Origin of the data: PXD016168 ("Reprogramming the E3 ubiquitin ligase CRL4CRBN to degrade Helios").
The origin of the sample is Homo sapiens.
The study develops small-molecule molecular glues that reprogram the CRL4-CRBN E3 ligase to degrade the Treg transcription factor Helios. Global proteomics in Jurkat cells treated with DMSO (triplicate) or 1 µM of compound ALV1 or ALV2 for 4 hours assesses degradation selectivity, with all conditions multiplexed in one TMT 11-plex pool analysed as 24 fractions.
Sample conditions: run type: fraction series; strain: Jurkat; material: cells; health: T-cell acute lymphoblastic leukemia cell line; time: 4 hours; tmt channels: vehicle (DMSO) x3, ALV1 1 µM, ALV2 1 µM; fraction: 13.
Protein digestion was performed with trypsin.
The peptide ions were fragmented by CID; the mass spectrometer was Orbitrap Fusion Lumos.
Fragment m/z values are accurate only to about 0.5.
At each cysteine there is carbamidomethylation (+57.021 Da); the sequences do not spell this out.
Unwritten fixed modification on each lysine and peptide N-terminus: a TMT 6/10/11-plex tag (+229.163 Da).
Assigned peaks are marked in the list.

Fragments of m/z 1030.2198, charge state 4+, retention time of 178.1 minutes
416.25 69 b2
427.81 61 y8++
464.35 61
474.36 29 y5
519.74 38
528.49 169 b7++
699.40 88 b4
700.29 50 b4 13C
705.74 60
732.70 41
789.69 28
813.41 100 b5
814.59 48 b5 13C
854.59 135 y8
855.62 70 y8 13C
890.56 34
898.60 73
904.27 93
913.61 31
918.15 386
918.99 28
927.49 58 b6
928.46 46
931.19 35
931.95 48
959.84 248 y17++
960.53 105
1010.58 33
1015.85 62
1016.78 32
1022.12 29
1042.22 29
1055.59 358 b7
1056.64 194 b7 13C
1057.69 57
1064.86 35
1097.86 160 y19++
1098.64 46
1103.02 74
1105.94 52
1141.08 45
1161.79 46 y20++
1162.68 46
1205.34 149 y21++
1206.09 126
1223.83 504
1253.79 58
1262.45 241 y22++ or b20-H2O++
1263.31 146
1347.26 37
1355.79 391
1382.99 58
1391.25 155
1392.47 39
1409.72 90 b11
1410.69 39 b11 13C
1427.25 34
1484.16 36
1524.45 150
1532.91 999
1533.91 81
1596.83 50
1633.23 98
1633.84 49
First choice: DAPWNNQPDAAWNSQFEGPWNSQHEQPPWGGGQR
Est. probability: 90%
Modifications: only the fixed ones
Intensity explained: 34%
Backbone bonds with an ion: 12 of 33
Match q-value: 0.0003
Measured neutral mass: 4116.850 Da